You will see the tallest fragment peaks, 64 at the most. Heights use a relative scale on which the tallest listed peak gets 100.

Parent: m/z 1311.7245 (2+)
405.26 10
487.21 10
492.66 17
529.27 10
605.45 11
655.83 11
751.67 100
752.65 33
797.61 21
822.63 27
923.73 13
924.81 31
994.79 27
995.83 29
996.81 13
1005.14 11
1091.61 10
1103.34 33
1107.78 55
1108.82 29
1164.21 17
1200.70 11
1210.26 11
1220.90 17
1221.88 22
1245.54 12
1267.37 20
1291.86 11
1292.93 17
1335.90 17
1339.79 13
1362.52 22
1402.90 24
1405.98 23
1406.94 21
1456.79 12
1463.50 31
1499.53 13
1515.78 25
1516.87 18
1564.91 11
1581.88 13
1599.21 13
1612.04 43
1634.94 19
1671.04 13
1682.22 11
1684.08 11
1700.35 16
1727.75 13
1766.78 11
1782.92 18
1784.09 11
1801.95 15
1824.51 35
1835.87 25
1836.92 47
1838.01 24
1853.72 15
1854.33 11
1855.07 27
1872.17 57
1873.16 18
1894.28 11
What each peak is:
y7	751.67
y7 isotope	752.65
y8	822.63
y9	923.73
y10	994.79
y11	1107.78
y11 isotope	1108.82
b12-NH3	1200.70
y12	1220.90
y13	1291.86
b14	1402.90
y14	1405.98
y14 isotope	1406.94
b15	1515.78
b15 isotope	1516.87
b18-H2O	1782.92
b18-H2O isotope	1784.09
b19-NH3	1855.07
b19	1872.17
b19 isotope	1873.16
Leading candidate: TTATNIQADEATNAIIATAPPAIILK (confidence 90%)
Elemental formula: C115H196N30O39 | Mass error: +2.6 ppm | Bonds covered: 8 of 25 | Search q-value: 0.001 | Neutral mass: 2621.434 Da | Order taken from the database: T1-T12, P20-K26

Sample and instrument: Species in the dataset: Bathymodiolus thermophilus and Bathymodiolus azoricus. Digestion was done with trypsin. Fragment tolerance: 0.5 m/z.